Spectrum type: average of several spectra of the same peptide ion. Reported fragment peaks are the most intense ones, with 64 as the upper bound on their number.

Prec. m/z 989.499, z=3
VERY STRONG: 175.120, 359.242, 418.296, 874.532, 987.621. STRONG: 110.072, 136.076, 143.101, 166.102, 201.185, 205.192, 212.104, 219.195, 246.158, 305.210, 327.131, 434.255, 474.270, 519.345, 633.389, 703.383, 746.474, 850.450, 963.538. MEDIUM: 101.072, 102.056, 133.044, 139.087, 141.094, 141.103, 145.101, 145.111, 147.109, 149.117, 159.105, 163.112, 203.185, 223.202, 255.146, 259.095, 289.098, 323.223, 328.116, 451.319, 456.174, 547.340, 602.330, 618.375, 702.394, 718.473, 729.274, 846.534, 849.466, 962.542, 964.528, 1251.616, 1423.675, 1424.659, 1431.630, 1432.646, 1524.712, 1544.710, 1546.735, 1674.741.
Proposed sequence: (+304.21)-LTGGLQLPNDETGDC(+57.02)QLFTQN(+0.98)LAR (prob. 0.99)
Modified residues: an iTRAQ 8-plex tag on the N-terminus, carbamidomethylation on C15 and deamidation on N21 | Chemical formula: C119[13C]7H204N35[15N]O44S | Protein: D-amino acid dehydrogenase (dadA, P0A6J5) | Species: Escherichia coli | Order taken from the database: P8-E11, G13-D14, C15-Q16
Marked peaks: 101.072 Q immonium; 102.056 E immonium; 133.044 C(cam) immonium; 175.120 y1; 212.104 internal PN; 246.158 y2; 289.098 internal C(+57.02)Q; 305.210 whole tag; 327.131 internal PND; 359.242 y3; 418.296 b1; 456.174 internal PNDE; 474.270 y4; 519.345 b2; 602.330 y5; 633.389 b4; 703.383 y6; 718.473 a5; 746.474 b5; 846.534 a6; 850.450 y7; 874.532 b6; 963.538 y8; 964.528 y8 isotope; 987.621 b7; 1251.616 y10; 1423.675 y12; 1424.659 y12 isotope; 1524.712 y13

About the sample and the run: Derived from Escherichia coli. Tandem mass spectra were obtained by HCD.